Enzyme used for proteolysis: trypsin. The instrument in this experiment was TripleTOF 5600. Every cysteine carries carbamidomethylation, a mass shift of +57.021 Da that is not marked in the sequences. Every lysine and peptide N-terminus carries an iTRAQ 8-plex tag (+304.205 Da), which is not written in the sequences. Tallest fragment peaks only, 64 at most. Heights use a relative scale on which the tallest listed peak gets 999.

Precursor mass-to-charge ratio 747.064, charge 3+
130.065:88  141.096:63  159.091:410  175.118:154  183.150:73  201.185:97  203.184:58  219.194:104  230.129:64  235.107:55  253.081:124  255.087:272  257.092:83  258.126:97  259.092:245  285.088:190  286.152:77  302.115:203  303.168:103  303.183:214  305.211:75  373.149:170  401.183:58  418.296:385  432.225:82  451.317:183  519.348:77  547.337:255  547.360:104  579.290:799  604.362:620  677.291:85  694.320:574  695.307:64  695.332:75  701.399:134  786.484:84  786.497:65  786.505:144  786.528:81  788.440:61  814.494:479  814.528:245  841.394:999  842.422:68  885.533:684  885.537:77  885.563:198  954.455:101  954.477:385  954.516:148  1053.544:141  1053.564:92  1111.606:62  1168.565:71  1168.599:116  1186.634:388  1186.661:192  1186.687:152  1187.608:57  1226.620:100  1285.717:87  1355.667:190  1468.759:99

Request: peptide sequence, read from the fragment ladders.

From precursor m/z 747.064 and charge 3+, the neutral mass comes to 2238.170 Da.

Reading from the C-terminal end, the y series starts at water plus a proton (19.018):
y1 175.118: +156.100 = R
y2 303.183: +128.065 = Q
y3 432.225: +129.042 = E
y4 579.290: +147.065 = F
y5 694.320: +115.030 = possibly D
y6 841.394: +147.074 = F
y7 954.477: +113.083 = L/I
y8 1053.544: +99.067 = V
y9 1168.565: +115.021 = D
From the final y ion to the full peptide (MH+): 1070.61 = a gap that this step does not resolve

b series read N-terminus first; origin at a proton (1.007):
b1 418.296: +417.289 = L/I with the terminal +304.21
b2 547.337: +129.041 = E
b3 604.362: +57.025 = G
b5 814.494: +210.132 = maybe L/I + P; order not shown
b6 885.533: +71.039 = A
b8 1186.634: +301.101 = maybe D + W; order not shown
b9 1285.717: +99.083 = V

Given the precursor mass, the b ion at 885.533 and the y ion at 1168.565 break bonds that are 186.09 apart: W

Together the steps give LEG[210.132 Da]AWDVLF[115.030 Da]FEQR, with each open stretch written as its mass. I and L are not distinguished.

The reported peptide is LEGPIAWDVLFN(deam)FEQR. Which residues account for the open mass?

210.132 Da is PI, whose residues add up to 210.137.
115.030 Da is N(deam), whose residues add up to 115.027.
Calculated mass 2238.163 Da; observed 2238.170 Da.

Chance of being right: 99%
Annotation:
* 159.091 = Imm-W
* 175.118 = y1
* 230.129 = int(AW-28)
* 258.126 = int(AW)
* 286.152 = y2-17
* 302.115 = int(WD)
* 303.183 = y2
* 305.211 = cleaved tag
* 373.149 = int(AWD)
* 401.183 = int(WDV)
* 418.296 = b1
* 432.225 = y3
* 519.348 = a2
* 547.337 = b2
* 579.290 = y4
* 604.362 = b3
* 677.291 = y5-17
* 694.320 = y5
* 786.505 = a5
* 814.494 = b5
* 841.394 = y6
* 885.533 = b6
* 954.477 = y7
* 1053.544 = y8
* 1168.565 = y9
* 1186.634 = b8
* 1285.717 = b9